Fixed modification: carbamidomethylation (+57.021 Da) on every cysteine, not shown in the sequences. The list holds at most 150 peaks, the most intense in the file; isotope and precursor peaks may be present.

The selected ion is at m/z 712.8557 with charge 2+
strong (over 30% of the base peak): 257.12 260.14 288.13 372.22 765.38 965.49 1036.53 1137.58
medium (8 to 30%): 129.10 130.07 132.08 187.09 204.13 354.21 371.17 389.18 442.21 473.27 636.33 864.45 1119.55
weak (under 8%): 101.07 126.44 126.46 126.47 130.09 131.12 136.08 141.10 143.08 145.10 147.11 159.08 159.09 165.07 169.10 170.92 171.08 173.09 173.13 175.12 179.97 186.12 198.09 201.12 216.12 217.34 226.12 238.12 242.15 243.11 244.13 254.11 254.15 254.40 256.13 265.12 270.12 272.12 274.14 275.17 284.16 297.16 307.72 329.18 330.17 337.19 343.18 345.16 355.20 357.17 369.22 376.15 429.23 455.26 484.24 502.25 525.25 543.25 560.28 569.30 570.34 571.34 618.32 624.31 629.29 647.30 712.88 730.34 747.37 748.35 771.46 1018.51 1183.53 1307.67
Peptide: TWTATVEYTPAGK
Est. probability: 99%
Also possible: none
Monoisotopic mass: 1423.6983 Da
Precursor error: -1.1 ppm
Share of listed intensity explained: 78%
Bond coverage: 11 of 12
Observed mass: 1423.697 Da
Residues whose order the peaks leave open: T1-W2
Peak annotations: 147.11 (y1), 204.13 (y2), 275.17 (y3), 372.22 (y4), 473.27 (y5), 636.33 (y6), 765.38 (y7), 864.45 (y8), 965.49 (y9), 1036.53 (y10), 1137.58 (y11), 288.13 (b2), 389.18 (b3), 129.10 (y1-H2O), 130.09 (y1-NH3), 186.12 (y2-H2O), 354.21 (y4-H2O), 355.20 (y4-NH3), 455.26 (y5-H2O), 618.32 (y6-H2O), 747.37 (y7-H2O), 748.35 (y7-NH3), 1018.51 (y10-H2O), 560.28 (y11-H2O++), 270.12 (b2-H2O), 371.17 (b3-H2O), 442.21 (b4-H2O), 543.25 (b5-H2O), 260.14 (a2), 141.10 (int PA-CO), 145.10 (int TA-CO), 169.10 (int PA), 173.09 (int TA), 173.13 (int TV-CO), 201.12 (int TV), 226.12 (int PAG), 256.13 (int TAT-H2O), 265.12 (int YT), 274.14 (int TAT), 330.17 (int TVE), 136.08 (immonium Y), 159.09 (immonium W)

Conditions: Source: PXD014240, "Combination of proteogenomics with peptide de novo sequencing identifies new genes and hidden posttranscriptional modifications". Sample organism: Sordaria macrospora. Sample details: strain: R19027 (wild type); genotype: wild type; genome: PRJNA391581; material: mycelium; time: 7 days; medium: BMM liquid medium; method: trypsin digestion, pH 8. The proteins were cleaved with trypsin.